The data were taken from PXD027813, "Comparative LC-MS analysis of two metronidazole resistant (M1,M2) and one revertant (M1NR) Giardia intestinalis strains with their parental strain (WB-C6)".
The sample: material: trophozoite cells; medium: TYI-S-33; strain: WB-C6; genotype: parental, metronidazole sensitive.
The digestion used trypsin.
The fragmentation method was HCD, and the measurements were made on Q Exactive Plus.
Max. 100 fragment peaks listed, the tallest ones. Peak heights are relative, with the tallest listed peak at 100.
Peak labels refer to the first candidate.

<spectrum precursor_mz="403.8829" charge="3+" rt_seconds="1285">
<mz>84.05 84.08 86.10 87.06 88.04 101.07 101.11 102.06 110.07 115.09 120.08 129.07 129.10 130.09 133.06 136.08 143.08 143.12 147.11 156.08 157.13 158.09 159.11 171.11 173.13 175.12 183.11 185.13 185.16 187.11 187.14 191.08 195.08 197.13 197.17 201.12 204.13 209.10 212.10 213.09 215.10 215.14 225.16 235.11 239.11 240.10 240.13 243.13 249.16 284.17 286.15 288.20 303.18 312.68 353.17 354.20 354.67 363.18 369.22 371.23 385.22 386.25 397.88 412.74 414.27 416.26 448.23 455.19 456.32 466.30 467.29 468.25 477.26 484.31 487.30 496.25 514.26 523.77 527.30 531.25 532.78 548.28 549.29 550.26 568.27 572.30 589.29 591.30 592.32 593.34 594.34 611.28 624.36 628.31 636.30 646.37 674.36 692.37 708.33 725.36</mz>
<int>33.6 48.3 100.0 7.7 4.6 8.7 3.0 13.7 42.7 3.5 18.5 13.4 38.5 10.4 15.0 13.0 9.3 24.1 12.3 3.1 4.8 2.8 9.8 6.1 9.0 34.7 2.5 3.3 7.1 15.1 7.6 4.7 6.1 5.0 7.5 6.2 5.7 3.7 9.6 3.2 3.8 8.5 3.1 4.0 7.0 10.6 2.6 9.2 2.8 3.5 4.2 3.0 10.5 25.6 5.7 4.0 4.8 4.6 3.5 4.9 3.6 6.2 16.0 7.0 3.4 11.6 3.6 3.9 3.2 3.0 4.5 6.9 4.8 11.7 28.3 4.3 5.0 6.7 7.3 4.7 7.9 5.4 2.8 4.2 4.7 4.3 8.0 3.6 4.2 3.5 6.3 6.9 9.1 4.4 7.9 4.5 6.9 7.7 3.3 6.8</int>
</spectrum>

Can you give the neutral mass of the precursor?
The m/z less the proton mass (1.00728), all multiplied by 3, is 1208.627 Da.

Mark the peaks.
175.12  y1 +R
303.18  y2 +Q
416.26  y3 +I
487.30  y4 +A
624.36  y5 +H
312.68  y5++
369.22  y6++ +L
412.74  y7++ +S
477.26  y8++ +E
158.09  y1-NH3
286.15  y2-NH3
468.25  y8-H2O++
532.78  y9-NH3++
239.11  b2-H2O
240.10  b2-NH3
455.19  b4-H2O
568.27  b5-H2O
353.17  b6-H2O++
101.07  a1
397.88  precursor-H2O+++
84.05  E-H2O immonium
86.10  L/I immonium
102.06  E immonium
110.07  H immonium

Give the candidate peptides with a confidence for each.
QQESLHAIQR (99%)
Likely interfering peptide: KIELPNETHK, 3+, precursor 403.56. Ions: y1 147.11, y2 284.17, b3 371.23, y3 385.22, b4 484.31, y4 514.26, y5 628.31, y6 725.36